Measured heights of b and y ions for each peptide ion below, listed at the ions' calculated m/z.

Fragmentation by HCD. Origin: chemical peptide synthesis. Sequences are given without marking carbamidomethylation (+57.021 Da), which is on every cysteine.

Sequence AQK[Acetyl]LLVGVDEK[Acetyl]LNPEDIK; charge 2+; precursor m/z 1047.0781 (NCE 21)
147.113   60 [y1];
200.103   10 [b2];
260.197   130 [y2];
370.208   340 [b3];
375.224   80 [y3];
483.293   330 [b4];
596.377   410 [b5];
601.319   589 [y5];
695.445   689 [b6];
715.362   340 [y6];
752.466   170 [b7];
828.446   150 [y7];
851.535   280 [b8];
947.530   120 [y16 2+];
966.562   20 [b9];
998.552   90 [y8];
1095.604   50 [b10];
1127.594   80 [y9];
1242.621   400 [y10];
1265.710   80 [b11];
1341.690   140 [y11];
1378.794   120 [b12];
1398.711   999 [y12];
1492.837   190 [b13];
1497.780   360 [y13];
1610.864   170 [y14];
1718.932   10 [b15];
1723.948   60 [y15];
1833.959   20 [b16];
1894.053   10 [y16]

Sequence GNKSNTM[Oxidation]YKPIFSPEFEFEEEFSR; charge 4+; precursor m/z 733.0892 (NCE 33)
172.072   30 [b2];
175.119   210 [y1];
262.151   290 [y2];
300.167   40 [b3];
387.199   80 [b4];
409.219   440 [y3];
472.211   40 [y7 2+];
495.578   10 [b13 3+];
501.242   50 [b5];
538.262   500 [y4];
602.289   70 [b6];
625.814   60 [b11 2+];
667.305   999 [y5];
699.348   80 [b12 2+];
723.315   30 [y11 2+];
742.864   230 [b13 2+];
749.325   40 [b7];
791.390   20 [b14 2+];
796.347   869 [y6];
848.386   90 [y20 3+];
855.911   340 [b15 2+];
877.397   20 [y21 3+];
912.388   100 [b8];
929.446   90 [b16 2+];
943.416   899 [y7];
945.433   150 [y15 2+];
993.967   90 [b17 2+];
1040.483   70 [b9];
1072.458   290 [y8];
1219.527   170 [y9];
1250.620   40 [b11];
1348.569   30 [y10];
1397.688   30 [b12];
1445.622   10 [y11];
1484.720   40 [b13]

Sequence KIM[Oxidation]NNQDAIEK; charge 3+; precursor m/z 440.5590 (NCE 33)
147.113   999 [y1];
195.114   71 [b3 2+];
242.186   232 [b2];
276.155   999 [y2];
309.157   214 [b5 2+];
389.239   803 [y3];
460.277   820 [y4];
503.265   214 [b4];
575.304   767 [y5];
617.308   161 [b5];
703.362   89 [y6];
817.405   18 [y7];
860.393   36 [b7]

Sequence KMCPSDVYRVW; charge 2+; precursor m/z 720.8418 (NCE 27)
205.097   70 [y1];
260.143   120 [b2];
304.166   30 [y2];
420.173   400 [b3];
460.267   50 [y3];
511.259   100 [y8 2+];
569.263   130 [b9 2+];
591.274   490 [y9 2+];
618.797   130 [b10 2+];
623.330   110 [y4];
656.794   30 [y10 2+];
719.285   130 [b6];
722.398   250 [y5];
818.354   30 [b7];
837.425   60 [y6];
924.457   80 [y7];
981.417   10 [b8];
1021.510   999 [y8];
1181.541   410 [y9];
1312.581   230 [y10]

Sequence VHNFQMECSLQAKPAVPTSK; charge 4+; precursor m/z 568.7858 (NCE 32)
147.113   90 [y1];
216.626   50 [y4 2+];
234.145   200 [y2];
237.135   380 [b2];
249.627   20 [b4 2+];
313.656   170 [b5 2+];
335.193   70 [y3];
350.205   130 [y7 2+];
351.178   270 [b3];
379.176   40 [b6 2+];
380.564   10 [y11 3+];
432.245   999 [y4];
443.697   40 [b7 2+];
449.771   10 [y9 2+];
462.919   50 [y13 3+];
498.246   300 [b4];
513.801   100 [y10 2+];
531.314   60 [y5];
549.613   10 [y15 3+];
557.597   150 [b14 3+];
570.343   160 [y11 2+];
581.276   20 [b15 3+];
602.351   40 [y6];
613.859   430 [y12 2+];
626.305   659 [b5];
693.874   829 [y13 2+];
699.404   729 [y7];
757.345   240 [b6];
758.395   370 [y14 2+];
823.916   160 [y15 2+];
827.499   140 [y8];
886.388   90 [b7];
898.536   180 [y9];
1026.594   90 [y10];
1139.678   20 [y11];
1226.710   20 [y12]

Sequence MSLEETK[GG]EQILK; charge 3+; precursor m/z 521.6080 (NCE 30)
147.113   749 [y1];
187.144   80 [y3 2+];
219.080   340 [b2];
260.197   639 [y2];
332.164   30 [b3];
373.281   210 [y3];
436.764   110 [y6 2+];
461.206   90 [b4];
487.287   260 [y7 2+];
501.340   270 [y4];
551.809   100 [y8 2+];
590.249   70 [b5];
616.330   420 [y9 2+];
630.382   709 [y5];
672.872   440 [y10 2+];
716.388   999 [y11 2+];
872.520   310 [y6];
973.568   360 [y7];
1102.610   370 [y8];
1231.653   240 [y9]

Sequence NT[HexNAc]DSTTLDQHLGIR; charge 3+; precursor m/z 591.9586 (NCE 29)
175.119   400 [y1];
345.224   689 [y3];
458.309   420 [y4];
476.272   50 [y8 2+];
526.796   290 [y9 2+];
577.320   220 [y10 2+];
595.367   330 [y5];
620.836   569 [y11 2+];
678.349   699 [y12 2+];
723.426   480 [y6];
838.453   789 [y7];
951.537   539 [y8];
1052.585   999 [y9];
1153.632   300 [y10];
1240.664   320 [y11];
1355.691   340 [y12]

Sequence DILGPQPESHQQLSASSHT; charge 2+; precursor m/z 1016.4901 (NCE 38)
229.118   999 [b2];
257.124   949 [y2];
342.202   242 [b3];
344.156   303 [y3];
399.224   262 [b4];
431.188   303 [y4];
496.277   30 [b5];
502.226   232 [y5];
548.263   30 [y10 2+];
589.258   343 [y6];
591.779   81 [y11 2+];
624.335   40 [b6];
656.300   30 [y12 2+];
702.342   202 [y7];
704.826   262 [y13 2+];
817.382   61 [y15 2+];
830.400   151 [y8];
845.893   50 [y16 2+];
902.435   40 [y17 2+];
958.459   151 [y9];
1074.521   71 [b10];
1095.518   151 [y10];
1182.550   131 [y11];
1202.580   50 [b11];
1311.592   40 [y12];
1330.639   40 [b12];
1408.645   242 [y13]

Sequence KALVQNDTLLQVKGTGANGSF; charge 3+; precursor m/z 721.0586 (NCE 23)
166.086   999 [y1];
253.118   290 [y2];
310.140   93 [y3];
313.223   46 [b3];
385.214   35 [b7 2+];
412.292   139 [b4];
424.183   46 [y4];
435.738   116 [b8 2+];
492.280   105 [b9 2+];
533.270   35 [y11 2+];
540.350   35 [b5];
548.822   151 [b10 2+];
552.241   46 [y6];
612.851   197 [b11 2+];
662.385   105 [b12 2+];
710.310   81 [y8];
754.943   70 [b14 2+];
769.420   58 [b7];
805.467   232 [b15 2+];
833.978   105 [b16 2+];
838.405   139 [y9];
869.497   267 [b17 2+];
870.468   197 [b8];
926.518   372 [b18 2+];
937.474   163 [y10];
955.029   546 [b19 2+];
981.518   81 [y19 2+];
983.552   418 [b9];
998.545   465 [b20 2+];
1065.532   81 [y11];
1096.636   221 [b10];
1224.695   105 [b11];
1323.763   128 [b12]

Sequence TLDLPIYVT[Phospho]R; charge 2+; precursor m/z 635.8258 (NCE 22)
175.119   30 [y1];
215.139   270 [b2];
330.166   509 [b3];
414.704   90 [y6 2+];
443.250   300 [b4];
471.246   30 [y7 2+];
528.760   20 [y8 2+];
585.302   20 [y9 2+];
618.265   100 [y4];
653.387   30 [b6];
816.450   20 [b7];
828.402   999 [y6];
915.519   20 [b8];
941.486   90 [y7];
1056.513   500 [y8]

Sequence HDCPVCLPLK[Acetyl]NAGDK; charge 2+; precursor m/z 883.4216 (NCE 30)
147.113   190 [y1];
253.093   809 [b2];
262.140   30 [y2];
319.161   190 [y3];
390.198   170 [y4];
413.124   430 [b3];
504.241   320 [y5];
609.245   170 [b5];
674.347   210 [y6];
677.363   90 [y12 2+];
724.345   50 [b12 2+];
757.379   150 [y13 2+];
769.276   190 [b6];
882.360   500 [b7];
884.484   999 [y8];
997.568   220 [y9];
1092.496   120 [b9];
1157.598   340 [y10];
1256.667   90 [y11];
1262.602   160 [b10];
1353.719   619 [y12];
1447.682   30 [b12];
1513.750   250 [y13];
1619.730   40 [b14];
1628.777   90 [y14]

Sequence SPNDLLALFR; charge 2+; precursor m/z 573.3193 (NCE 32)
175.119   140 [y1];
185.092   250 [b2];
299.135   40 [b3];
322.187   170 [y2];
414.162   350 [b4];
435.271   220 [y3];
506.309   819 [y4];
527.246   120 [b5];
529.803   539 [y9 2+];
619.393   999 [y5];
640.330   40 [b6];
711.367   20 [b7];
732.477   500 [y6];
847.504   500 [y7];
961.547   669 [y8];
971.520   20 [b9];
1058.599   20 [y9]

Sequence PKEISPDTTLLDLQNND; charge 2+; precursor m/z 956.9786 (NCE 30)
134.045   45 [y1];
226.155   539 [b2];
248.088   382 [y2];
355.198   483 [b3];
362.131   719 [y3];
468.282   427 [b4];
485.248   101 [b9 2+];
490.189   404 [y4];
541.790   101 [b10 2+];
555.314   999 [b5];
603.273   146 [y5];
652.366   45 [b6];
655.846   685 [b12 2+];
712.388   112 [b13 2+];
718.300   67 [y6];
767.393   382 [b7];
776.417   123 [b14 2+];
831.384   135 [y7];
833.438   101 [b15 2+];
868.441   258 [b8];
890.460   101 [b16 2+];
944.468   67 [y8];
969.489   427 [b9];
1082.573   618 [b10];
1195.657   618 [b11];
1310.684   595 [b12];
1358.643   157 [y12];
1423.768   326 [b13];
1551.826   258 [b14]